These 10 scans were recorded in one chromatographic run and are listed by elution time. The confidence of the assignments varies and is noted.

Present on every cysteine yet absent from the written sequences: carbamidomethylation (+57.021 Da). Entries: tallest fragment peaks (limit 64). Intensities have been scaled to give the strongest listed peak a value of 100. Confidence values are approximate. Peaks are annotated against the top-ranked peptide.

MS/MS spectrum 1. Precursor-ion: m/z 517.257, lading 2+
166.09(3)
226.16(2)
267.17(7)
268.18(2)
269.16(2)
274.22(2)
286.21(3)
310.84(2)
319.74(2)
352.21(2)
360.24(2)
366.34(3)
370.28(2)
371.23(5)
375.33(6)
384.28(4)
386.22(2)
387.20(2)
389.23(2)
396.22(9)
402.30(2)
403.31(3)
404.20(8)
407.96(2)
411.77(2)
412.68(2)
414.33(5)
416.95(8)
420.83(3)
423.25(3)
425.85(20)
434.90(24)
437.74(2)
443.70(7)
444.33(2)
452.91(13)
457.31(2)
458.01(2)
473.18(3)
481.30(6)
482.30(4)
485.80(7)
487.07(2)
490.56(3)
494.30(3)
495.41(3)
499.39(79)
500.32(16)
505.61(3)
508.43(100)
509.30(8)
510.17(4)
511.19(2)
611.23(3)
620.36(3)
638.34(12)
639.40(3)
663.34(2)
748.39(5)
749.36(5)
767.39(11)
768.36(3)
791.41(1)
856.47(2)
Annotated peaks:
ion	m/z
y(1) +F	166.09
y(2) +T	267.17
y(3) +E	396.22
y(5) +SK	611.23
y(6) +H	748.39
y(7) 2+ +R	452.91
b(2) +ER	286.21
b(3) +H	423.25
b(5) +SK	638.34
b(6) +E	767.39
b(7) 2+ +T	434.90
b(5)-H2O	620.36
b(7)-H2O 2+	425.85
precursor-H2O 2+	508.43
b(5) M+1	639.40
b(6) M+1	768.36
Best match: ERHSKETF (98%)
Chemical formula: C44H68N14O15; Calculated mass: 1032.4989 Da; Intensity explained: 48%; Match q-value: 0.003

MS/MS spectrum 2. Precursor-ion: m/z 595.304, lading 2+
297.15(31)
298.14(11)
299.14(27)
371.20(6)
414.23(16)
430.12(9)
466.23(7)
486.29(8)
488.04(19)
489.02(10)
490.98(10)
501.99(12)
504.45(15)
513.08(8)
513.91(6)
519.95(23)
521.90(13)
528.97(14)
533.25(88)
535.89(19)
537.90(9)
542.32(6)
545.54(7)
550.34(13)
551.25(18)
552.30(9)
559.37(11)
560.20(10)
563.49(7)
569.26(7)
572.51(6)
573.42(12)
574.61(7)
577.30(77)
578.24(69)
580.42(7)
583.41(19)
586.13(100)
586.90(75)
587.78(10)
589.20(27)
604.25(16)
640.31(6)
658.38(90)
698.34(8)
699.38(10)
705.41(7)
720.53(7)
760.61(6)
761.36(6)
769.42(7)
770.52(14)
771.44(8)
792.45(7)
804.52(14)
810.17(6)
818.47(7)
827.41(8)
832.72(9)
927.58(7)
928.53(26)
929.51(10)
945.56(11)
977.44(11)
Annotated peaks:
ion	m/z
y(4)	533.25
y(5) +A	604.25
y(8) +KGR	945.56
y(9) 2+ +E	537.90
b(4)	430.12
b(5)-NH3	569.26
b(6)-NH3	640.31
Best match: DEKGRAQCLL (35%) / TCAASLTVRPGG (5%)
More than one sequence is compatible with the scan.

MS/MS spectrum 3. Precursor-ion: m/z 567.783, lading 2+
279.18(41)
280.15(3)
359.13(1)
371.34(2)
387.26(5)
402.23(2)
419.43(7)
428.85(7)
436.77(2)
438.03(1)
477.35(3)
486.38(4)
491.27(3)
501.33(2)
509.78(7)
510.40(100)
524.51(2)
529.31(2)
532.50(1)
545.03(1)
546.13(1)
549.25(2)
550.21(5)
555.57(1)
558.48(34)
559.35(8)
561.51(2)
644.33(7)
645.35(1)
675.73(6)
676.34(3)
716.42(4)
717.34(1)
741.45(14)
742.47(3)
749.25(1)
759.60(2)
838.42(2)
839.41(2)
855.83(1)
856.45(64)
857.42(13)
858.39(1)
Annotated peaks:
ion	m/z
y(2) +PY	279.18
y(4) +PD	491.27
y(6) +PK	716.42
y(8) 2+ +FR	510.40
b(5)	644.33
b(6) +P	741.45
b(7) +D	856.45
y(8)-H2O 2+	501.33
b(7)-H2O	838.42
precursor-H2O 2+	558.48
b(5) M+1	645.35
y(6) M+1	717.34
b(6) M+1	742.47
b(7) M+1	857.42
Best match: DFRPKPDPY (98%)
Chemical formula: C53H75N13O15; Calculated mass: 1133.5506 Da; Intensity explained: 77%; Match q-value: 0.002

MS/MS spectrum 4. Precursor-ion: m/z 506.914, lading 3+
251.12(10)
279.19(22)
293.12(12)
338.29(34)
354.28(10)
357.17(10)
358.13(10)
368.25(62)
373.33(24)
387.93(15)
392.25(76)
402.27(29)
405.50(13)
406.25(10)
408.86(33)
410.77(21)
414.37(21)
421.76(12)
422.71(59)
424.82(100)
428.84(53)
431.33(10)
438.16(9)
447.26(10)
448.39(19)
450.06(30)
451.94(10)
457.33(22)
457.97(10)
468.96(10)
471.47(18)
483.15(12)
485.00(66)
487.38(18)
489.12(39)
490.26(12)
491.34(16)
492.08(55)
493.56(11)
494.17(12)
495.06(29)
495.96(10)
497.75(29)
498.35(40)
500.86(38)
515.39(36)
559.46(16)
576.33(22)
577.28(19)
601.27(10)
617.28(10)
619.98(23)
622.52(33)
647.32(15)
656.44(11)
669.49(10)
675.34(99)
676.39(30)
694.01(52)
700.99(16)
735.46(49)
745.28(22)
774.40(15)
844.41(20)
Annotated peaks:
ion	m/z
y(3) +EWL	447.26
y(4) +E	576.33
y(5) +V	675.34
y(6) +V	774.40
b(5) 2+	293.12
b(6) +C	745.28
b(6) 2+	373.33
b(7) +V	844.41
b(7) 2+	422.71
b(10) 2+ +VEE	601.27
y(5) M+1	676.39
Best match: (+42.01)-LGTDRCVVEEWL (98%)
Chemical formula: C66H103N17O22S; Calculated mass: 1517.7184 Da; Intensity explained: 19%; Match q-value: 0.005

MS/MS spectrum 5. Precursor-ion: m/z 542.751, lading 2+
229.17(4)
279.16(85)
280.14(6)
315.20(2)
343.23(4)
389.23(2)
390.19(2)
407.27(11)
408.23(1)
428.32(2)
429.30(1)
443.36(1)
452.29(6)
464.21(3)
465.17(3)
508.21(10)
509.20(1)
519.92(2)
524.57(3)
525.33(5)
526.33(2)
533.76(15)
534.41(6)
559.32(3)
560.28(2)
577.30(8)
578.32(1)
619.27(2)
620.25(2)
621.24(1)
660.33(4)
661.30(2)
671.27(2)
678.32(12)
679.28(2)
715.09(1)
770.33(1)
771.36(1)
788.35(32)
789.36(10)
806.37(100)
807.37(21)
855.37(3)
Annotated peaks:
ion	m/z
y(2) +PY	279.16
y(3) +Q	407.27
y(4) +T	508.21
y(7) +PSY	855.37
b(5)	577.30
b(6) +T	678.32
b(7) +Q	806.37
y(3)-NH3	390.19
b(5)-H2O	559.32
b(6)-H2O	660.33
b(7)-H2O	788.35
precursor-H2O 2+	533.76
y(3) M+1	408.23
y(4) M+1	509.20
b(5) M+1	578.32
b(6) M+1	679.28
b(7) M+1	807.37
Best match: QTPSYTQPY (99%)
Chemical formula: C49H69N11O17; Calculated mass: 1083.4873 Da; Intensity explained: 81%; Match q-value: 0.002

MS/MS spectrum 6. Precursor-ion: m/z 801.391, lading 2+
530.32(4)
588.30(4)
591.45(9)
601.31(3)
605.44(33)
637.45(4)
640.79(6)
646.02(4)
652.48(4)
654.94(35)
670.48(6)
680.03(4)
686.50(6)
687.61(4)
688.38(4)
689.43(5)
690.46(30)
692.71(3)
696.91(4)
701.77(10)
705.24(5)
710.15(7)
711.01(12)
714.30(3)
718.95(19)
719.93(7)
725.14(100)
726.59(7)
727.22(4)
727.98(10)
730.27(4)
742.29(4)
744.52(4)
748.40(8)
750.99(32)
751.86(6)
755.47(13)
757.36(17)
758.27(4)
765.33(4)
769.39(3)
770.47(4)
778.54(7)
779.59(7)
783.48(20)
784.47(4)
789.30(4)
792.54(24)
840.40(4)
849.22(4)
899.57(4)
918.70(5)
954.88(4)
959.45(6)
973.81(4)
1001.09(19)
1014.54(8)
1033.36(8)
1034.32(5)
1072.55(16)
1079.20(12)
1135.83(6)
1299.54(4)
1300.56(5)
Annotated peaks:
ion	m/z
y(5)	588.30
b(5)	601.31
b(10)	1014.54
b(14) 2+	711.01
b(6)-H2O	670.48
b(7)-H2O	769.39
b(7)-NH3	770.47
precursor-H2O 2+	792.54
Best match: VQHHVSVGGLGDSFY (90%)
Chemical formula: C72H104N20O22; Calculated mass: 1600.7634 Da; Intensity explained: 10%; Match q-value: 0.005

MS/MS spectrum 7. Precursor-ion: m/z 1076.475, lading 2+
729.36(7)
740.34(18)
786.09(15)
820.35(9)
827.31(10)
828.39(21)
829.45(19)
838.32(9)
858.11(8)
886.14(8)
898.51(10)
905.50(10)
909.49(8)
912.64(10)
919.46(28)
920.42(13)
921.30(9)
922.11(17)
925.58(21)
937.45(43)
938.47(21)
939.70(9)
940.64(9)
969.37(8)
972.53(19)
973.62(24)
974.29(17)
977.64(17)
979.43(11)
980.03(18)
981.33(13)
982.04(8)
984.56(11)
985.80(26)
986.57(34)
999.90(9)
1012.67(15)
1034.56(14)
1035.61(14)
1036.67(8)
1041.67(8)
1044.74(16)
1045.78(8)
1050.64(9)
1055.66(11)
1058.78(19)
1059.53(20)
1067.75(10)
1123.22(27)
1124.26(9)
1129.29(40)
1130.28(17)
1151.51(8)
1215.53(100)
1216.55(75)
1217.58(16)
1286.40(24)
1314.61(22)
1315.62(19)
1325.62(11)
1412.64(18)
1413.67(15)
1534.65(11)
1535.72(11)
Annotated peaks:
ion	m/z
y(6)	740.34
y(7) +S	827.31
y(10) +PKY	1215.53
y(11) +V	1314.61
y(13) +GY	1534.65
b(8)	838.32
b(9) +V	937.45
b(10) +P	1034.56
b(12) +KY	1325.62
b(13) +S	1412.64
b(16) 2+ +PM(+15.99)N	886.14
b(8)-H2O	820.35
b(9)-H2O	919.46
a(9)	909.49
precursor-H2O 2+	1067.75
b(9)-H2O M+1	920.42
b(9) M+1	938.47
y(10) M+1	1216.55
y(11) M+1	1315.62
b(13) M+1	1413.67
y(13) M+1	1535.72
Best match: LCTGADGYVPKYSPM(+15.99)NAEY (99%)
Chemical formula: C94H138N22O32S2; Calculated mass: 2150.9289 Da; Intensity explained: 42%; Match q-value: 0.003

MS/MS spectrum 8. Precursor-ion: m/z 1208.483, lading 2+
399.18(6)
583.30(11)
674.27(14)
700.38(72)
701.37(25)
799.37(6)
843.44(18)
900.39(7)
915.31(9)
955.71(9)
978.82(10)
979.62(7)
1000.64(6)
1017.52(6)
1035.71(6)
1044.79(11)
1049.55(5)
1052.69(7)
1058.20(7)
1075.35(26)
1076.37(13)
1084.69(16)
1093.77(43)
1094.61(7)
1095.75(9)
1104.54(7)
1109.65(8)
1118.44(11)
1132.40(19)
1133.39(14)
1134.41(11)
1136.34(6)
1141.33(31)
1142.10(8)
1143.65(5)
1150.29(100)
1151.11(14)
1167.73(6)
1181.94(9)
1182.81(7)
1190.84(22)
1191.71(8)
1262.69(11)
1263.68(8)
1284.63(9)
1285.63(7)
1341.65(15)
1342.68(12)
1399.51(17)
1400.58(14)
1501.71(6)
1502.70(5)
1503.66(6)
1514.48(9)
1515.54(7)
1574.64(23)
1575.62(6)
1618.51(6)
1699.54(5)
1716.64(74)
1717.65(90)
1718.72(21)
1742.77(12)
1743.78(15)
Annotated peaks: none
Best match: not identified

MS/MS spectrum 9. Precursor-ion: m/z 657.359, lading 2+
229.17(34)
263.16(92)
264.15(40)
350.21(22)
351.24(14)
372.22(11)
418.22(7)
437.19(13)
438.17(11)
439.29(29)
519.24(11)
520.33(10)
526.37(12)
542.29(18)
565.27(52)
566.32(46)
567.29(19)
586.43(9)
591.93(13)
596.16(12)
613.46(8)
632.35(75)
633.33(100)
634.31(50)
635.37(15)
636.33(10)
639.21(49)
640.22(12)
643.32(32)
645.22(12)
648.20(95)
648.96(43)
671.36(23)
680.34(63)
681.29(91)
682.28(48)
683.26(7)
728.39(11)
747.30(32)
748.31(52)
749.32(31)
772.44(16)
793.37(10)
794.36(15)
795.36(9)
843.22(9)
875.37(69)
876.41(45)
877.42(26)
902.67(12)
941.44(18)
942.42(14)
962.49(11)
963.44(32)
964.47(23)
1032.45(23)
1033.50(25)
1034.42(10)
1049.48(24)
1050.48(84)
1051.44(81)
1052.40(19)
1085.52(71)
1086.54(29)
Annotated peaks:
ion	m/z
y(2) +PL	229.17
y(4) +PL	439.29
y(5) +F	586.43
y(6) +G	643.32
y(7) +E	772.44
b(5)	542.29
b(6) +E	671.36
b(7) +G	728.39
b(8) +F	875.37
b(10) +PL	1085.52
precursor-H2O 2+	648.20
b(8) M+1	876.41
b(10) M+1	1086.54
Best match: NDKLAEGFPLPL (99%)
Chemical formula: C61H96N14O18; Calculated mass: 1312.7027 Da; Intensity explained: 24%; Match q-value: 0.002

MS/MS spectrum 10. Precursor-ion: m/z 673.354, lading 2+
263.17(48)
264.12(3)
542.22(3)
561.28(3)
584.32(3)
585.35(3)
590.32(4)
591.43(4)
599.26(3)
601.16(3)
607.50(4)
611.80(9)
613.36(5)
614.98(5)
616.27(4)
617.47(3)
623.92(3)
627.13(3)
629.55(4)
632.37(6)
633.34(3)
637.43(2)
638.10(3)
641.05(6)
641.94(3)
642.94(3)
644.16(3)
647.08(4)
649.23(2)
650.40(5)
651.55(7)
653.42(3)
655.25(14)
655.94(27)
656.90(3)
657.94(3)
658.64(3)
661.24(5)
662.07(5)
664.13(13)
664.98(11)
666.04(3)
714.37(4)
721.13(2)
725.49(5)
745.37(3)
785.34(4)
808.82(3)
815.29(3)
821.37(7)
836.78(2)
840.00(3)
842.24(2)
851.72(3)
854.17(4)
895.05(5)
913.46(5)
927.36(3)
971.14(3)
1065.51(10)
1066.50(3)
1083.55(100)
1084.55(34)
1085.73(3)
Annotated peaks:
ion	m/z
y(2) +PF	263.17
y(5) +QGI	561.28
y(6) +A	632.37
b(8)	785.34
b(9) +Q	913.46
b(11) +GI	1083.55
b(11)-H2O	1065.51
precursor-H2O 2+	664.13
y(6) M+1	633.34
b(11) M+1	1084.55
Best match: EALVDSVAQGIPF (90%)
Chemical formula: C61H96N14O20; Calculated mass: 1344.6925 Da; Intensity explained: 49%; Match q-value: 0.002

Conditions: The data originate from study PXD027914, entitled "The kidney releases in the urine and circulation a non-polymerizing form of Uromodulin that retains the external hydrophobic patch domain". The sample derives from Homo sapiens. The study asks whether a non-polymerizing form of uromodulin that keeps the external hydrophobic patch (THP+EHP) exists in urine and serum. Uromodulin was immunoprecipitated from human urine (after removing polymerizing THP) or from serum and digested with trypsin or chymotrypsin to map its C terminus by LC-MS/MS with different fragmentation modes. Recorded for this sample: method: Orbitrap Fusion Lumos, chymotrypsin digest, CID. Cleavage enzyme: chymotrypsin. Spectra were acquired by CID fragmentation. Fragment tolerance: 0.5 m/z.